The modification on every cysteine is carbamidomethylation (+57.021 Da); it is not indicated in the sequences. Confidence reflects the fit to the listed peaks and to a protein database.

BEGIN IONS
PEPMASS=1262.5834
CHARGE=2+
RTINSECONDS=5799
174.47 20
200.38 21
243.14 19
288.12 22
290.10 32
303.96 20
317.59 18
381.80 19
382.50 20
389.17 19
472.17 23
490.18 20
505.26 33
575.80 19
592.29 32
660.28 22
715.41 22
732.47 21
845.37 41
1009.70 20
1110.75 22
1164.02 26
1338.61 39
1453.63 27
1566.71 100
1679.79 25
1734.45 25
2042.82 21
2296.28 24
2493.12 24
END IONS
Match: AESSDVANAILDGADCVMLSGETAK (0.90)
Modifications: only the fixed ones
Elemental formula: C102H170N28O42S2
Mass error: +2.1 ppm
Intensity explained: 55%
Bonds covered: 9 of 24
Labelled peaks:
- 1566.71: y15
- 845.37: b9
- 1338.61: y13
- 505.26: y5
- 592.29: y6
- 290.10: internal SSD
- 1453.63: y14
- 1679.79: y16
- 472.17: b5-H2O
- 660.28: b7
- 288.12: b3
- 490.18: b5
- 389.17: internal SSDV

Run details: Peptides were generated by digestion with trypsin. The data come from Q Exactive.